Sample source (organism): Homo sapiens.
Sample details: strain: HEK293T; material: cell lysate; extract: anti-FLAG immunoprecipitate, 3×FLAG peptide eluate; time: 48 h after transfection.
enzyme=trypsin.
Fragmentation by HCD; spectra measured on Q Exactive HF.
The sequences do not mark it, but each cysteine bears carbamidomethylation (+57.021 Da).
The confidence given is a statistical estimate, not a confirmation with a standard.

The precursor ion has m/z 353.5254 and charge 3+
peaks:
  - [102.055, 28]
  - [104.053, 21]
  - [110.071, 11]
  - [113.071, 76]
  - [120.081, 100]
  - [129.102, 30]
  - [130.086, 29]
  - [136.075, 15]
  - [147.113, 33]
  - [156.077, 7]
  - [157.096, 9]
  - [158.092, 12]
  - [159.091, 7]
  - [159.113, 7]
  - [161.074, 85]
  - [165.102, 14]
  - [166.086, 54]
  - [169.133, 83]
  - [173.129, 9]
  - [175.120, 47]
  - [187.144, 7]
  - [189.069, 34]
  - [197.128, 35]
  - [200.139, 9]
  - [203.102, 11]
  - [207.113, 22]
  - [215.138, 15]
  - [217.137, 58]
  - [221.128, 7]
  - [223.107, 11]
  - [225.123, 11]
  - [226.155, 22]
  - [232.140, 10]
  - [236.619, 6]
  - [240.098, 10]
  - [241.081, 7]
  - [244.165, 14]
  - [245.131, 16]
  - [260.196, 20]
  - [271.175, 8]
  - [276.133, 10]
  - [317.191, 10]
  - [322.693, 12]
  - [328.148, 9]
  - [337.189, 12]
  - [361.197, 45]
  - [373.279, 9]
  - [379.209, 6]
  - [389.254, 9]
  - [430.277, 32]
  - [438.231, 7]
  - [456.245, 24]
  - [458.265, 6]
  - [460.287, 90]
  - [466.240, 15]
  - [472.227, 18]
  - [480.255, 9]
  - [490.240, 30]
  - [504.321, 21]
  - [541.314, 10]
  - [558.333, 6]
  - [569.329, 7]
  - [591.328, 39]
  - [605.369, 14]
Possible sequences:
1. KPTEIEWR, probability 99%
Error: -1.2 ppm; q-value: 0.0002; Residues whose order the peaks leave open: K1-P2, T3-E4
Peak labels: 175.120 -> y1 | 361.197 -> y2 | 490.240 -> y3 | 102.055 -> immonium E | 456.245 -> b4 | 226.155 -> b2 | 472.227 -> y3-H2O | 158.092 -> y1-NH3 | 438.231 -> b4-H2O | 569.329 -> b5 | 159.091 -> immonium W | 236.619 -> y3-H2O^2+